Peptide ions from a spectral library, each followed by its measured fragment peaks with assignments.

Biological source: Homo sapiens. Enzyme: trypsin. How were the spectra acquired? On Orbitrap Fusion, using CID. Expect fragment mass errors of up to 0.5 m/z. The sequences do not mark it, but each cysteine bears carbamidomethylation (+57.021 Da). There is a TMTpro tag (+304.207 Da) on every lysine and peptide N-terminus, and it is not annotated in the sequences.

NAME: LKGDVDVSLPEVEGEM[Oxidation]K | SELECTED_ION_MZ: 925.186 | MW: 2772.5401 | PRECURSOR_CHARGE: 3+
      Mass     Height Annotation
--------------------------------
   1537.93          8
   1536.96         16     b9 13C
   1536.03         24         b9
   1518.02          8     b9-H2O
   1309.91         16
   1309.05         14
   1308.15         11
   1240.66         17
   1239.69         35     y8 13C
   1238.75         64         y8
   1174.69         12
   1162.45         10      b16++
   1089.74          8
   1088.95         21      b15++
   1024.26          9      b14++
   1012.54          8         y6
    996.60         10
    995.80         46      b13++
    913.68         20         y5
    905.17         10
    904.18        100
    881.72         28      b11++
    785.41          9     y4 13C
    784.47         33         y4
    769.49         16
    768.66         95       b9++
    760.51          8
    759.68         98   b9-H2O++
    754.52         10
    720.50         11
    712.61         24
    711.94         33       b8++
    703.46         18
    702.85         17
    668.60         28       b7++
    619.97         46
    619.02         59       b6++
    598.38          8         y2
    534.30          8
    511.88         21       b4++
Assignment confidence: confident

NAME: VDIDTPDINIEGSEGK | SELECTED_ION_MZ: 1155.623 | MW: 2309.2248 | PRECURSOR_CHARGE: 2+
      Mass     Height Annotation
--------------------------------
   1907.05         20        y15
   1802.80         15
   1792.86         10    y14 13C
   1792.01         21        y14
   1678.93         21        y13
   1564.91         19    y12 13C
   1563.91         89        y12
   1529.89         29        b11
   1463.86         12    y11 13C
   1462.82         64        y11
   1400.87         23        b10
   1287.76          8         b9
   1285.46         14
   1284.78         11
   1251.89         10     y9 13C
   1250.78         33         y9
   1173.64         18         b8
   1146.84         16 parent-H2O++
   1137.72         34         y8
   1133.70         16
   1111.22          8
   1094.59          9
   1061.59          9     b7 13C
   1060.65         43         b7
   1025.72         13
   1023.64         10         y7
    910.58         28         y6
    890.88         10
    858.11         12
    857.01         29
    848.49         40         b5
    830.49         13     b5-H2O
    804.53         10
    781.53         32         y5
    748.44          9     b4 13C
    747.49        100         b4
    632.35         11         b3
    519.33         29         b2
    508.39         17         y2
    404.31          8         b1
Assignment confidence: confident

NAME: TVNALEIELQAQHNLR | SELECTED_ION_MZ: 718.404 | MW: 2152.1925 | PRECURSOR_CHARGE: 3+
      Mass     Height Annotation
--------------------------------
   1280.84         33
   1108.65         32         y9
   1045.70         32         b7
   1007.57         34
   1001.09         53
   1000.25        100
    999.33         85
    998.47         89
    990.25         53      b15++
    979.43         39
    933.57         48
    932.60         93         b6
    867.49         33     y7 13C
    866.54         59         y7
    803.50         43         b5
    797.44         57
    748.02         54
    744.12         32      b11++
    739.54         40     y6 13C
    738.48         94         y6
    712.96         31
    710.03         33
    707.90         45
    706.79         66
    703.88         50
    702.53         31
    700.39         44
    690.45         81         b4
    667.47         50
    666.32         58
    587.87         40       b8++
    574.17         44
    564.43         37
    560.32         54
    539.34         68         y4
    523.49         62
    490.40         32       y8++
    466.83         82
    451.36         56
    402.30         81         y3
Assignment confidence: confident